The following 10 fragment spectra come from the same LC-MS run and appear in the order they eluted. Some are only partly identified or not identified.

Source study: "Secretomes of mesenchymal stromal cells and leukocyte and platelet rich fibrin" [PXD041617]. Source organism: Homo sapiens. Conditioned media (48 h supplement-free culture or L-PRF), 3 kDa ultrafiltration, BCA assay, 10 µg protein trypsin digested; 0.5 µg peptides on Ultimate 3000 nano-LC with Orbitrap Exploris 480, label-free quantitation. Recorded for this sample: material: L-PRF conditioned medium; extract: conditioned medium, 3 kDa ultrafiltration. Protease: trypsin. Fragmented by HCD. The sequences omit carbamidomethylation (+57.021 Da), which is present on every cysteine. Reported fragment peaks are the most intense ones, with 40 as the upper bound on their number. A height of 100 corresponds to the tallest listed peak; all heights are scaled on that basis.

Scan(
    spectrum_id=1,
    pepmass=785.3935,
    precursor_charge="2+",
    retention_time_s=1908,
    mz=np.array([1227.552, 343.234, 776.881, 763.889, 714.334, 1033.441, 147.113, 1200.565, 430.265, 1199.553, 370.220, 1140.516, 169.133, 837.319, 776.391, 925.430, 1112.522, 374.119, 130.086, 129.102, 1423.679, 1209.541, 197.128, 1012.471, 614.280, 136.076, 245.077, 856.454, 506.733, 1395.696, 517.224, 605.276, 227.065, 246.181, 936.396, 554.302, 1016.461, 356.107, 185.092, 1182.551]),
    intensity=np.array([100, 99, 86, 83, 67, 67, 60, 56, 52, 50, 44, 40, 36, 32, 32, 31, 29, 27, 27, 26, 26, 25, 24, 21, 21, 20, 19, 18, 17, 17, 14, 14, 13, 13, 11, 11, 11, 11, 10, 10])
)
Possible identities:
1) [Carbamyl]-GLRPSCPNSQSPVK	very likely, 85%
What each peak is: 1227.55 [b11], 343.23 [y3], 776.88 [prec-NH3 2+], 714.33 [b6], 147.11 [y1], 1200.57 [y11], 430.27 [y4], 1199.55 [a11], 370.22 [b3], 1140.52 [b10], 169.13 [int(PV-CO)], 776.39 [prec-H2O 2+], 925.43 [b8], 1112.52 [a10], 130.09 [y1-NH3], 129.10 [y1-H2O], 1423.68 [b13], 1209.54 [b11-H2O], 197.13 [int(PV)], 614.28 [b11 2+], 856.45 [y8], 506.73 [b9 2+], 605.28 [b11-H2O 2+], 246.18 [y2], 554.30 [b5], 185.09 [int(PS)], 1182.55 [y11-H2O]

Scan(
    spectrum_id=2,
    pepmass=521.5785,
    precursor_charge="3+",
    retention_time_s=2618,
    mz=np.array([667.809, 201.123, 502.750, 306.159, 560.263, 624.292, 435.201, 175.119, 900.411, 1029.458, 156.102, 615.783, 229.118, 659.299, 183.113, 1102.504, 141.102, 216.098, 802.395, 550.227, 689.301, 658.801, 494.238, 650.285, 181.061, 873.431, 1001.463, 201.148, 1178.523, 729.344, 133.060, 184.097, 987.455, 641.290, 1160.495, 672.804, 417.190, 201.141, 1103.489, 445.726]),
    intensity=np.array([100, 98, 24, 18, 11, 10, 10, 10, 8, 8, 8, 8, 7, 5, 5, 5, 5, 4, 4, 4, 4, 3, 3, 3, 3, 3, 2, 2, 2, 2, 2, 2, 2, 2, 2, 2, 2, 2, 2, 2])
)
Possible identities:
1) DISQDNALRDEMR	near certain, 99%
What each peak is: 667.81 [y11 2+], 201.12 [a2], 502.75 [y8 2+], 306.16 [y2], 560.26 [y9 2+], 624.29 [y10 2+], 435.20 [y3], 175.12 [y1], 615.78 [y10-NH3 2+], 229.12 [b2], 659.30 [y11-NH3 2+], 216.10 [int(SQ)], 550.23 [y4], 689.30 [y5-NH3], 658.80 [y11-H2O 2+], 494.24 [y8-NH3 2+], 873.43 [y7-NH3], 417.19 [y3-H2O], 445.73 [y7 2+]

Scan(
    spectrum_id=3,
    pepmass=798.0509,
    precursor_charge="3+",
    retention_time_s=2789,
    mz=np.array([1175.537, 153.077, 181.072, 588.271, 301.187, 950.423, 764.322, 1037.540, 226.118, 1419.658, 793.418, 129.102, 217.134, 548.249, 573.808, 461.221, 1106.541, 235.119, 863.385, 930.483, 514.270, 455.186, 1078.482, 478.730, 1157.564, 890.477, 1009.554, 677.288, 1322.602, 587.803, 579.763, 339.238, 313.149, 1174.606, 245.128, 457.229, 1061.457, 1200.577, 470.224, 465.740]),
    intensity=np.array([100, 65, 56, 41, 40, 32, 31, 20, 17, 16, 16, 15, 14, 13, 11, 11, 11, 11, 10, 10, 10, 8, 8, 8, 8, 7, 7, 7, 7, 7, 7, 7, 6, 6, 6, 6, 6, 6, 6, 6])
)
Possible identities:
1) [Carbamyl]-HPLKPDNQPFPQSVSESCPGK	very likely, 85%
What each peak is: 1175.54 [y11], 153.08 [a1], 181.07 [b1], 588.27 [y11 2+], 301.19 [y3], 950.42 [y9], 764.32 [y7], 226.12 [int(QP)], 1419.66 [y13], 129.10 [y1-H2O], 217.13 [int(PF-CO)], 548.25 [y5], 461.22 [y4], 1106.54 [y20 2+], 863.39 [y8], 455.19 [int(PDNQ)], 1078.48 [y10], 478.73 [b8-NH3 2+], 677.29 [y6], 1322.60 [y12], 579.76 [y11-NH3 2+], 339.24 [int(PLK)], 313.15 [int(PQS)], 245.13 [int(PF)], 1061.46 [y10-NH3], 1200.58 [b10-NH3]

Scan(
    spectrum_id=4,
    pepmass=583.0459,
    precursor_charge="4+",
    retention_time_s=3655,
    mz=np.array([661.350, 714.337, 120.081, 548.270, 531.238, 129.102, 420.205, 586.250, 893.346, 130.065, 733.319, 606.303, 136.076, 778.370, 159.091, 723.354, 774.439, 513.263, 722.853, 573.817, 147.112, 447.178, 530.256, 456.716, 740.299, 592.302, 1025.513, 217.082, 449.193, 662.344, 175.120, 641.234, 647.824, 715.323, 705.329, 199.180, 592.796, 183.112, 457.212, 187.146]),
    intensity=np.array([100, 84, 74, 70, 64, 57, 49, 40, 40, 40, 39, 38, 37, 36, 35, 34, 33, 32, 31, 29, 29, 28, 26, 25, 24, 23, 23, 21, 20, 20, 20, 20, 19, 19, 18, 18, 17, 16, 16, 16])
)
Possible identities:
1) KLQSGTHCLWTDQLLQGSEK	very likely, 90%
What each peak is: 661.35 [y6], 714.34 [b12 2+], 548.27 [y5], 531.24 [y5-NH3], 129.10 [y1-H2O], 420.21 [y4], 606.30 [b10 2+], 778.37 [b13 2+], 159.09 [imm. W], 774.44 [y7], 513.26 [b9 2+], 147.11 [y1], 530.26 [y5-H2O], 456.72 [b8 2+], 1025.51 [b9], 217.08 [int(TD)], 647.82 [b11-H2O 2+], 705.33 [b12-H2O 2+]

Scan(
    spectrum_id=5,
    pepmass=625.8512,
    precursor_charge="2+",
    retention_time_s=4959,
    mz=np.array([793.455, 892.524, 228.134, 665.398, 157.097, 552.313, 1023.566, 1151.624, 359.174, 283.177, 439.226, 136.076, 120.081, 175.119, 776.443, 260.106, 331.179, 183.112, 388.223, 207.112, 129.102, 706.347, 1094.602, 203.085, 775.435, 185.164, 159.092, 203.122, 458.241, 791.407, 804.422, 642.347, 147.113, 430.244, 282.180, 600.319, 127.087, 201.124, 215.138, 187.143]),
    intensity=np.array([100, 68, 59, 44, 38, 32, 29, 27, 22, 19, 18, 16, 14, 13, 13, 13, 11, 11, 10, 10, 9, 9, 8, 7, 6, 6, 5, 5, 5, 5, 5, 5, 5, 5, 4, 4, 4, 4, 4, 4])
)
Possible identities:
1) VGAMVQIITYR	near certain, 99%
What each peak is: 793.46 [y6], 892.52 [y7], 228.13 [b3], 665.40 [y5], 157.10 [b2], 552.31 [y4], 1023.57 [y8], 1151.62 [y10], 359.17 [b4], 439.23 [y3], 136.08 [imm. Y], 175.12 [y1], 260.11 [int(GAM)], 331.18 [a4], 388.22 [y6-H2O 2+], 129.10 [a2], 1094.60 [y9], 203.09 [int(AM)], 458.24 [b5], 215.14 [int(IT)], 187.14 [int(IT-CO)]

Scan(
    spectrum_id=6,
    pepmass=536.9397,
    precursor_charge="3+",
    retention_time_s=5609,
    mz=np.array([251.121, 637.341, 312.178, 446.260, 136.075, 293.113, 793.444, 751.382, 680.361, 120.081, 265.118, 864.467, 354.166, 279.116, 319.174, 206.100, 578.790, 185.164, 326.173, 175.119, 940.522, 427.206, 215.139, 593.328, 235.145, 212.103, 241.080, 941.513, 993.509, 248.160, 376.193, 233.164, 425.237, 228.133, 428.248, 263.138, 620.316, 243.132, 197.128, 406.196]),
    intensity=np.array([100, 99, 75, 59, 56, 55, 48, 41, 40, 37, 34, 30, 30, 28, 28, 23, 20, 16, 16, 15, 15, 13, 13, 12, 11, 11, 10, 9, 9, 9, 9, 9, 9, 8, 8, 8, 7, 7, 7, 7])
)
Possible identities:
1) [Glu->pyro-Glu]-EELVYELNPLDHR	likely, 70%
What each peak is: 637.34 [y5], 312.18 [y2], 136.08 [imm. Y], 293.11 [int(YE)], 751.38 [y6], 265.12 [int(YE-CO)], 864.47 [y7], 354.17 [b3], 319.17 [y5 2+], 578.79 [y9 2+], 326.17 [a3], 175.12 [y1], 427.21 [y3], 215.14 [int(EL-CO)], 235.15 [int(VY-CO)], 212.10 [int(NP)], 241.08 [b2], 993.51 [y8], 376.19 [y6 2+], 228.13 [int(LN)], 263.14 [int(VY)], 620.32 [y5-NH3], 243.13 [int(EL)], 406.20 [int(YEL)]

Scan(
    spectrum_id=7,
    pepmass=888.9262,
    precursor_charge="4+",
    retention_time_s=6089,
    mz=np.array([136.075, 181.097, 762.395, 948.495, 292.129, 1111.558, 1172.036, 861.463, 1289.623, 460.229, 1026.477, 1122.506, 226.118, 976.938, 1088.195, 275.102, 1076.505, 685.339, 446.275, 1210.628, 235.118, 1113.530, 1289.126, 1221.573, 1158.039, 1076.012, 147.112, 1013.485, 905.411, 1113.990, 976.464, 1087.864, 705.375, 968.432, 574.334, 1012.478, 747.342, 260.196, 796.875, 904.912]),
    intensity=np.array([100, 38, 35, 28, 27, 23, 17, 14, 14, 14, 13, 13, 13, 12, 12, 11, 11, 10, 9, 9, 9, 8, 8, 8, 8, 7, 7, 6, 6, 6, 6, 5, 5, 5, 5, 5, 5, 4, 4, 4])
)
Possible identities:
1) YQPQPHPQPPPYGHCVTDSGVVYSVGMQWLK	very likely, 90%
What each peak is: 136.08 [imm. Y], 762.40 [y6], 948.50 [y8], 292.13 [b2], 1111.56 [y9], 1172.04 [b21 2+], 861.46 [y7], 1289.62 [y23 2+ isotope], 460.23 [int(PQPH)], 1122.51 [b20 2+], 226.12 [int(QP)], 1088.20 [y29 3+ isotope], 275.10 [b2-NH3], 685.34 [int(PQPHPQ)], 446.28 [y3], 1210.63 [y10], 235.12 [int(PH)], 1289.13 [y23 2+], 1221.57 [b22 2+], 147.11 [y1], 1113.99 [b20-NH3 2+], 976.46 [b8], 1087.86 [y29 3+], 705.38 [y5], 574.33 [y4], 260.20 [y2]

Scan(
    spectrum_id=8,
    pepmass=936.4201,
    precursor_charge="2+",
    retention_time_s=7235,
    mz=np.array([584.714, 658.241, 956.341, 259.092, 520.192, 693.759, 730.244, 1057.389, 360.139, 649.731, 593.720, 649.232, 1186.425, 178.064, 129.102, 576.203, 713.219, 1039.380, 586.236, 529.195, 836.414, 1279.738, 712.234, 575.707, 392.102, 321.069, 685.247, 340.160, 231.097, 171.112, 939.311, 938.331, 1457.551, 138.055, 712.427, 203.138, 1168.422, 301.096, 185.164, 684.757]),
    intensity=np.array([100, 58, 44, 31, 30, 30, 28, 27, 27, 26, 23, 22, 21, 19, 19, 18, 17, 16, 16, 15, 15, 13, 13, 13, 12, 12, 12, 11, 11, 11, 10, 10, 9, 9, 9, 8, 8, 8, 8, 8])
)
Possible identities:
1) QPNCDDPETEEAALVAI	very likely, 90%
What each peak is: 956.34 [b8], 730.24 [b6], 1057.39 [b9], 360.14 [int(ETE)], 1186.43 [b10], 713.22 [b6-NH3], 1039.38 [b9-H2O], 586.24 [int(PETEE)], 712.23 [b6-H2O], 340.16 [b3], 939.31 [b8-NH3], 938.33 [b8-H2O], 1457.55 [b13], 203.14 [y2], 1168.42 [b10-H2O]

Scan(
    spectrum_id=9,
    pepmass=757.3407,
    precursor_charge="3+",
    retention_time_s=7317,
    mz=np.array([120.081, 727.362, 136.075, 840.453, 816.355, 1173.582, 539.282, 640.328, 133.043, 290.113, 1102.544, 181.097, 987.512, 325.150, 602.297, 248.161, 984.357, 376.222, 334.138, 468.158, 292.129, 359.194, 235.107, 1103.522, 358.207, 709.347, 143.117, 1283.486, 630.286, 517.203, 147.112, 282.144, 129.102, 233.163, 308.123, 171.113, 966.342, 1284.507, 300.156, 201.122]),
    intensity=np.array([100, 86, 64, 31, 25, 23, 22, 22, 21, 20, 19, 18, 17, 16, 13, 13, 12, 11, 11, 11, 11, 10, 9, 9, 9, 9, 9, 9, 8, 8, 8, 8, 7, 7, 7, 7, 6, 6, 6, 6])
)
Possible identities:
1) GSYCPTTCGIADFLSTYQTK	near certain, 99%
What each peak is: 120.08 [imm. F], 727.36 [y6], 136.08 [imm. Y], 840.45 [y7], 1173.58 [y10], 539.28 [y4], 640.33 [y5], 133.04 [imm. C(cam)], 290.11 [b3-H2O], 1102.54 [y9], 987.51 [y8], 248.16 [y2], 984.36 [b9], 376.22 [y3], 334.14 [int(ADF)], 468.16 [b4], 292.13 [int(YQ)], 359.19 [y3-NH3], 358.21 [y3-H2O], 709.35 [y6-H2O], 143.12 [int(GI-CO)], 1283.49 [b12], 147.11 [y1], 282.14 [int(PTT-H2O)], 129.10 [y1-H2O], 308.12 [b3], 171.11 [int(GI)], 966.34 [b9-H2O], 300.16 [int(PTT)], 201.12 [int(LS)]

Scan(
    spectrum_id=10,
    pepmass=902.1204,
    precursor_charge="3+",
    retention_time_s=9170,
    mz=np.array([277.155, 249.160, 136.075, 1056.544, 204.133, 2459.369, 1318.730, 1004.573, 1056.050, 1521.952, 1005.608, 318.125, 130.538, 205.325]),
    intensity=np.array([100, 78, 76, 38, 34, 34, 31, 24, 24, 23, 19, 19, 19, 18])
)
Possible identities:
1) YLMWGLSSDFWGEKPNLSYIIGK	toss-up, 60%
What each peak is: 277.16 [b2], 249.16 [a2], 136.08 [imm. Y], 204.13 [y2], 1318.73 [y12], 1004.57 [y9], 318.13 [int(MW)]